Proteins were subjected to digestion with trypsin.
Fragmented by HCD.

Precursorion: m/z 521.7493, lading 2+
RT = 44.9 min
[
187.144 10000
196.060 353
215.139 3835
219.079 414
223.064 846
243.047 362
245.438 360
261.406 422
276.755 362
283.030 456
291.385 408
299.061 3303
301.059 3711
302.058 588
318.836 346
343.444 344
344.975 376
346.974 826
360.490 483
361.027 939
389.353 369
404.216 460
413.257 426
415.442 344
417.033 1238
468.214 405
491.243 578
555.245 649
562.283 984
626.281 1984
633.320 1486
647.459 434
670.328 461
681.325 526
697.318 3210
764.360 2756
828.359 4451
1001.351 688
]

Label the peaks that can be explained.
  187.144 a2
  215.139 b2
  404.216 y4-CH4SO
  468.214 y4
  491.243 y5-CH4SO
  555.245 y5
  562.283 y6-CH4SO
  626.281 y6
  633.320 y7-CH4SO
  697.318 y7
  764.360 y8-CH4SO
  828.359 y8

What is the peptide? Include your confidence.
TLMAASSM(ox)SK
Conf.: high, 99%

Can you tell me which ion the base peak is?
You are looking at a2 at m/z 187.144, which corresponds to the first 2 residues (TL), charge 1+, minus CO.

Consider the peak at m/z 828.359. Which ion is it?
The peak at m/z 828.359 comes from y8, that is, the last 8 residues (MAASSMSK), charge 1+.